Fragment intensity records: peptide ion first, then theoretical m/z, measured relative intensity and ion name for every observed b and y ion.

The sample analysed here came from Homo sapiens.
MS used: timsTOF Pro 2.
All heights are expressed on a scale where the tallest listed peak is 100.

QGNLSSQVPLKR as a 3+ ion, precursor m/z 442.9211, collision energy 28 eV
257.179 22 y_4^2+
300.130 16 b_3
303.214 18 y_2
370.742 19 y_6^2+
413.214 20 b_4
414.259 28 y_7^2+
416.298 37 y_3
457.775 20 y_8^2+
500.246 4 b_5
513.351 100 y_4
514.317 24 y_9^2+
571.338 24 y_10^2+
587.278 21 b_6
599.849 13 y_11^2+
612.419 33 y_5
715.337 15 b_7
740.478 20 y_6
814.405 15 b_8
827.510 12 y_7
914.542 35 y_8

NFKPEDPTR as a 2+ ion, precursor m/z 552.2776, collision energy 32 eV
373.219 28 y_3
390.214 14 b_3
488.246 31 y_4
617.289 24 y_5
714.342 100 y_6
842.437 28 y_7

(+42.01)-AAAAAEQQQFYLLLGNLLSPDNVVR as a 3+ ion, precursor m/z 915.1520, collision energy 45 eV
256.129 52 b_3
327.166 39 b_4
398.203 23 b_5
487.299 100 y_4
527.246 48 b_6
655.305 25 b_7
699.378 55 y_6
786.410 62 y_7
899.495 14 y_8
911.422 27 b_9
1012.579 40 y_9
1058.490 27 b_10
1126.621 54 y_10
1183.643 43 y_11
1296.727 16 y_12
1409.811 39 y_13
1522.895 19 y_14

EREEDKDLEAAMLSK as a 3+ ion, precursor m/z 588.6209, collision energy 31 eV
347.229 77 y_3
431.739 100 y_8^2+
478.269 67 y_4
508.238 84 b_8^2+
544.236 11 b_4
549.307 71 y_5
572.759 69 b_9^2+
620.344 73 y_6
659.263 57 b_5
709.317 81 b_12^2+
749.386 64 y_7
787.358 43 b_6
809.375 42 b_14^2+
862.470 52 y_8
902.385 67 b_7
977.497 92 y_9
1015.469 61 b_8

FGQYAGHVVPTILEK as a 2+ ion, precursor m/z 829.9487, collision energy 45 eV
276.155 34 y_2
333.156 100 b_3
389.239 40 y_3
496.219 35 b_4
502.324 67 y_4
567.256 21 b_5
603.371 52 y_5
624.278 52 b_6
700.424 34 y_6
761.337 48 b_7
799.492 54 y_7
860.405 40 b_8
898.561 22 y_8
959.473 39 b_9
1035.620 53 y_9
1092.641 76 y_10
1157.574 32 b_11
1163.678 32 y_11
1270.658 62 b_12
1383.742 48 b_13
1512.785 43 b_14

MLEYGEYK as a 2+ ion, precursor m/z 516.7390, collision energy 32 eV
310.176 100 y_2
496.240 74 y_4
659.304 26 y_5
788.346 79 y_6
901.430 59 y_7

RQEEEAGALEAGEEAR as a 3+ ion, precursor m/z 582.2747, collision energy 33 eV
375.199 90 y_3
436.199 59 b_8^2+
492.741 92 b_9^2+
504.241 48 y_4
561.263 81 y_5
632.300 58 y_6
672.295 18 b_5
743.332 42 b_6
761.342 76 y_7
800.353 100 b_7
871.390 71 b_8
874.427 68 y_8
984.474 18 b_9
1113.517 19 b_10

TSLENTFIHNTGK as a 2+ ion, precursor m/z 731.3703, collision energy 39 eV
204.134 9 y_2
419.225 80 y_4
545.257 45 b_5
556.284 52 y_5
669.368 45 y_6
793.373 49 b_7
816.436 100 y_7
906.457 20 b_8
917.484 95 y_8
1031.527 50 y_9
1043.516 42 b_9
1157.559 52 b_10
1160.569 99 y_10
1258.606 29 b_11
1273.654 30 y_11

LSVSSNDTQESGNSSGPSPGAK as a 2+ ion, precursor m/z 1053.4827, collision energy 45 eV
372.224 100 y_4
387.224 85 b_4
459.256 67 y_5
474.256 8 b_5
556.309 51 y_6
588.299 57 b_6
613.330 48 y_7
700.362 18 y_8
703.326 52 b_7
787.394 58 y_9
804.373 42 b_8
901.437 73 y_10
932.432 18 b_9
958.459 72 y_11
1045.491 96 y_12
1061.475 32 b_10
1174.533 10 y_13
1302.592 48 y_14
1319.571 35 b_13
1403.640 27 y_15
1493.635 34 b_15
1518.667 23 y_16
1632.710 26 y_17